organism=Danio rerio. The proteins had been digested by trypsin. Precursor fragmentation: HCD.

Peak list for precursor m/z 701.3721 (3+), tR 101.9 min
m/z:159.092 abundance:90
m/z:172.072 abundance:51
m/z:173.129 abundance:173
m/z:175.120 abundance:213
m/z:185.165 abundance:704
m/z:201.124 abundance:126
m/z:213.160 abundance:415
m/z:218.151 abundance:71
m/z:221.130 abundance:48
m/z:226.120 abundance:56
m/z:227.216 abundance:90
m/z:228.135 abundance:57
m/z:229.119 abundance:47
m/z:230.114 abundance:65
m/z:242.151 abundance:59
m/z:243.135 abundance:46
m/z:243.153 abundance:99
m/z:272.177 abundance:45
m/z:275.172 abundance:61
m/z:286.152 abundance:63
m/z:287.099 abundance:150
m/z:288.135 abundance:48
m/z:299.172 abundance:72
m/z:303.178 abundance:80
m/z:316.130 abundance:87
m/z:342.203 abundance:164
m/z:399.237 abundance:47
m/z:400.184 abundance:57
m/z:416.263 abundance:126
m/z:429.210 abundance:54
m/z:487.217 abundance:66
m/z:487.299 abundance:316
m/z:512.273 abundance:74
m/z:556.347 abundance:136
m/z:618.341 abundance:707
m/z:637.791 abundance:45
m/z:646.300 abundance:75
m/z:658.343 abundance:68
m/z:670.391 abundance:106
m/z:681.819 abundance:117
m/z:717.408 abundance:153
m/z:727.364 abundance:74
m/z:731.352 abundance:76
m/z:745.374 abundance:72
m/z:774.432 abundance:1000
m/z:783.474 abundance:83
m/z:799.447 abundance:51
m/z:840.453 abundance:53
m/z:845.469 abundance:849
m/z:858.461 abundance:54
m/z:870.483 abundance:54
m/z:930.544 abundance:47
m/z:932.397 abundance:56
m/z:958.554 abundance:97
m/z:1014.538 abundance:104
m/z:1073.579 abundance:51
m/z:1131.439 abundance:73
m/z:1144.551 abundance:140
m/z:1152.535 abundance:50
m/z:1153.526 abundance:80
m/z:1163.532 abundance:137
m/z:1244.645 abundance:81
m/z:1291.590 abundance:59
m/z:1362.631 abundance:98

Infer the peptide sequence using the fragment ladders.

The precursor is at m/z 701.3721, its charge is 3+, and its neutral mass is 2101.094 Da.

y ions: C-terminus first, starting mass water plus a proton (19.018):
y1 175.120: +156.102 = R
y2 303.178: +128.058 = Q
y3 416.263: +113.085 = L/I
y4 487.299: +71.036 = A
y5 618.341: +131.042 = M
y6 717.408: +99.067 = V
y7 774.432: +57.024 = G
y8 845.469: +71.037 = A
y9 958.554: +113.085 = L/I
y10 1073.579: +115.025 = D
y12 1244.645: +171.066 = tentatively G + N, order unknown
From the end of the y ladder to the whole peptide (MH+): 857.46 = residues left unassigned

b ladder, read from the N-terminal end, beginning with a proton (1.007):
b2 213.160: +212.153 = tentatively L/I + V, order unknown
b3 342.203: +129.043 = E
b(n) 658.343: +316.140 = residues left unassigned
b(n) 745.374: +87.031 = S
b(n) 858.461: +113.087 = L/I
b(n) 1144.551: +286.090 = residues left unassigned

So far the sequence reads [212.153 Da]E[316.140 Da]SL[171.066 Da]DLAGVMALQR, with masses in place of the unread parts. I and L are not distinguished.

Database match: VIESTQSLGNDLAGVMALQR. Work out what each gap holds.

The gap of 212.153 is VI, calculated 212.152.
The gap of 316.140 is STQ, calculated 316.138.
The gap of 171.066 is GN, calculated 171.064.
Peptide mass: 2101.084 Da (calculated).

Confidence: 99%
Interpreted peaks:
774.432  y7
845.469  y8
618.341  y5
185.165  a2
213.160  b2
487.299  y4
175.120  y1
173.129  int SL-CO
342.203  b3
717.408  y6
287.099  int GND
1144.551  b11
416.263  y3
201.124  int SL
958.554  y9
1244.645  y12
303.178  y2
727.364  b7-H2O
512.273  b5-H2O
745.374  b7
658.343  b6
230.114  int TQ
286.152  y2-NH3
242.151  int LQ
400.184  int LGND
228.135  int AGV
858.461  b8
840.453  b8-H2O
172.072  int GN
1073.579  y10
229.119  int DL
399.237  y3-NH3
243.135  int IE